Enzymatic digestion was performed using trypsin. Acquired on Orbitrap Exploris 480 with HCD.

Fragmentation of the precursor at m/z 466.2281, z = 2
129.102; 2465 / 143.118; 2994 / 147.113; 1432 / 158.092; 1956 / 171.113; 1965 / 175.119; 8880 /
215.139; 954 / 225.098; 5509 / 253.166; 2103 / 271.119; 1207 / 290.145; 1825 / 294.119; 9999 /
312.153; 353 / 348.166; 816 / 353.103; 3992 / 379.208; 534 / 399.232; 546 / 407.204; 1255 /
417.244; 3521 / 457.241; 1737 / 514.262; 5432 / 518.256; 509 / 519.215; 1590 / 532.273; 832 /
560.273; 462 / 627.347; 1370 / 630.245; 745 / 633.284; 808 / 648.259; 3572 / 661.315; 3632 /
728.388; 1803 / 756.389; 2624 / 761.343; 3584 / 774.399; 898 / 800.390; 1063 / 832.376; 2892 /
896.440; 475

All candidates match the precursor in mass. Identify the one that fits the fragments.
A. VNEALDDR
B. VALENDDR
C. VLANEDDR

The answer is B.

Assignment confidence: 0.99
Identified fragments: {"143.118": "a2", "158.092": "y1-NH3", "171.113": "b2", "175.119": "y1", "290.145": "y2", "519.215": "y4", "630.245": "y5-H2O", "648.259": "y5", "761.343": "y6", "832.376": "y7"}